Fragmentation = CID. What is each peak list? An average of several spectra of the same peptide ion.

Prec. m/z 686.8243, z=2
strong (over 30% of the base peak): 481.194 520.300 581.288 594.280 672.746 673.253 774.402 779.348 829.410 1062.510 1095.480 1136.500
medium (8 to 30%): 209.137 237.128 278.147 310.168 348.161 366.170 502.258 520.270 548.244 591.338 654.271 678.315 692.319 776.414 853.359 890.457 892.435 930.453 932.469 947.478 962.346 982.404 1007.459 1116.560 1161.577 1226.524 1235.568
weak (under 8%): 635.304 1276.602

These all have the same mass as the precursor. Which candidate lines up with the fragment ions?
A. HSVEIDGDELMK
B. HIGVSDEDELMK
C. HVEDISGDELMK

Selected: C, HVEDISGDELMK. Looking at matched b and y ions, we get 10 for A, 9 for B and 18 for C.

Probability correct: 99%
Peak assignments: a2 at 209.137, b2 at 237.128, y2 at 278.147, b3-18 at 348.161, b3 at 366.170, b4 at 481.194, y4-18 at 502.258, y4 at 520.270, b10^2+ at 548.244, b5 at 594.280, y5 at 635.304, y6 at 692.319, y7 at 779.348, b8 at 853.359, y8 at 892.435, b9 at 982.404, y9 at 1007.459, b10 at 1095.480, y10 at 1136.500, b11 at 1226.524, y11 at 1235.568